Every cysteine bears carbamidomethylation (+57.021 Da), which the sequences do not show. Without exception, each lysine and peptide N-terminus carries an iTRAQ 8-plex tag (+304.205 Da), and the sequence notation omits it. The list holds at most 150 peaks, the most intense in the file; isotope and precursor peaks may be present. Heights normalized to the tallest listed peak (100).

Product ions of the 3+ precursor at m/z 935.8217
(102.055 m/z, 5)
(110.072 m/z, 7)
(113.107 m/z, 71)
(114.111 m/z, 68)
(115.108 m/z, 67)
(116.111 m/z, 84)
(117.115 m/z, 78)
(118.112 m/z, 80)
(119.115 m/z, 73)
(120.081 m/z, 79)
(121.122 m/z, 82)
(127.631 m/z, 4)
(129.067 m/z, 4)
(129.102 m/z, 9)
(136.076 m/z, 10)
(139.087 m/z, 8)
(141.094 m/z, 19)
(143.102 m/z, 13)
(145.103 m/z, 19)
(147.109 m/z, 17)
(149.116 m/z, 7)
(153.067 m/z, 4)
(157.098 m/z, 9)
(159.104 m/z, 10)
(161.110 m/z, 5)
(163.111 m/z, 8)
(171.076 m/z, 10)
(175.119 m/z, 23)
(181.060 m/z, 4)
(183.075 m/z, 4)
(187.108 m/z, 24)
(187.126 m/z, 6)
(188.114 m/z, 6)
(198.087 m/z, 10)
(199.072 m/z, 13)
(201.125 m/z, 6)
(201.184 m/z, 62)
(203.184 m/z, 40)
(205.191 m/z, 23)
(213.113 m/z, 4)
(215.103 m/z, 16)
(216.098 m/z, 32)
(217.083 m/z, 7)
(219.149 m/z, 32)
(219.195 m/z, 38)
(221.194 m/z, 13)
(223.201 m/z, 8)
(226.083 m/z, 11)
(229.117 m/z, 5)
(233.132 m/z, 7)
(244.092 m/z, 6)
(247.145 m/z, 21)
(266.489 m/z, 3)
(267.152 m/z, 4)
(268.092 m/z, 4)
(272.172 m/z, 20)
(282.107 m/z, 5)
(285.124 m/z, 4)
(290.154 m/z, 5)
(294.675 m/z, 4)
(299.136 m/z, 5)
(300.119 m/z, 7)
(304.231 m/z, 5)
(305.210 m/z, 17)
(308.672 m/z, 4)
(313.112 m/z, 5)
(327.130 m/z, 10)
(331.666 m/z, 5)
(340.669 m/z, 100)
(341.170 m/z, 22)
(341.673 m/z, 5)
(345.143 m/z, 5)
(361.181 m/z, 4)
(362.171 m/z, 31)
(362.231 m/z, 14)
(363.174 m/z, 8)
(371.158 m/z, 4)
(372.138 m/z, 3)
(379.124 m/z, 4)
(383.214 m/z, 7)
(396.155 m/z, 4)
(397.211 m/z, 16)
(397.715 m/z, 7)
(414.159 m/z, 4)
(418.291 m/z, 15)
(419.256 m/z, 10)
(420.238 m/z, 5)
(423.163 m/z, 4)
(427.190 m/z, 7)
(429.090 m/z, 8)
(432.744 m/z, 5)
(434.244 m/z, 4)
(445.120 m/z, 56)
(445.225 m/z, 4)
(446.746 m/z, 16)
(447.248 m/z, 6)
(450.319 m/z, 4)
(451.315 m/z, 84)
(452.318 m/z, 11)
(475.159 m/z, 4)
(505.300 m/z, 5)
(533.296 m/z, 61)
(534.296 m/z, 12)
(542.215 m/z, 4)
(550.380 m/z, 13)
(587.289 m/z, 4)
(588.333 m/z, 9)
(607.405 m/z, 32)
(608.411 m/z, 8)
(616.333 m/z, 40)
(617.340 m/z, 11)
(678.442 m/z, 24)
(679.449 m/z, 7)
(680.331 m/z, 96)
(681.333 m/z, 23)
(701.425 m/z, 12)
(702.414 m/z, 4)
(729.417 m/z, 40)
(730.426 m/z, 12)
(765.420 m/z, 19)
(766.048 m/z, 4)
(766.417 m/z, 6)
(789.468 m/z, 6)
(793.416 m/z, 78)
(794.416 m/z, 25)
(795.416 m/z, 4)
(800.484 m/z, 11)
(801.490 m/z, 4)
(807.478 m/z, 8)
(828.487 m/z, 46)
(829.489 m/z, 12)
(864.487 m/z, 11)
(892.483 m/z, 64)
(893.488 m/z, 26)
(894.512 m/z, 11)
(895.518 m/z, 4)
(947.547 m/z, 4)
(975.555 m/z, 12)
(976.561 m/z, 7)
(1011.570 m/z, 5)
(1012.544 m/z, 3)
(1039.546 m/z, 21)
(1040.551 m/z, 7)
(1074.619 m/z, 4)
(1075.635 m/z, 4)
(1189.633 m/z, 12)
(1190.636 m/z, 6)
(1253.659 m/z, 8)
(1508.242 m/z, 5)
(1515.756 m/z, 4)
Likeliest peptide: GGNM[Oxidation]LVFVDVENTNTSEAGVK
Conf.: 99%
Runners-up: nothing close
Mods: oxidation on M4
Theoretical neutral mass: 2804.4476 Da
Precursor error: -1.5 ppm
Share of listed intensity explained: 58%
Cleavages seen: 14 of 20
Source protein: Trafficking protein particle complex subunit 8 (Trappc8, F1M9W9)
Fragment ions:
ion	m/z
E immonium	102.06
reporter	113.11
reporter	114.11
reporter	115.11
reporter	116.11
reporter	117.12
reporter	118.11
reporter	119.12
reporter	121.12
whole tag	305.21
internal ENT-H2O	327.13
internal ENT	345.14
internal FVD	362.17
b1	362.23
internal FVD isotope	363.17
b2	419.26
y1	451.32
y1 isotope	452.32
a3	505.30
b3	533.30
b3 isotope	534.30
y2	550.38
y3	607.41
y3 isotope	608.41
b4-CH4SO	616.33
b4-CH4SO isotope	617.34
y4	678.44
y4 isotope	679.45
b4	680.33
b4 isotope	681.33
b5-CH4SO	729.42
b5-CH4SO isotope	730.43
a5	765.42
a5 isotope	766.42
y5-H2O	789.47
b5	793.42
b5 isotope	794.42
b5 2nd isotope	795.42
y5	807.48
b6-CH4SO	828.49
b6-CH4SO isotope	829.49
a6	864.49
b6	892.48
b6 isotope	893.49
y6	894.51
y6 isotope	895.52
b7-CH4SO	975.56
b7-CH4SO isotope	976.56
b7	1039.55
b7 isotope	1040.55
b8-CH4SO	1074.62
b8-CH4SO isotope	1075.64
b9-CH4SO	1189.63
b9-CH4SO isotope	1190.64
b9	1253.66

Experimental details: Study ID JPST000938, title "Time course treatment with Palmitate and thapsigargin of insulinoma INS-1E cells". Species sampled: Rattus rattus. The sample: material: INS-1E insulinoma cells; strain: INS-1E. Digestion protease: trypsin. Fragmentation: HCD; instrument: LTQ Orbitrap Velos.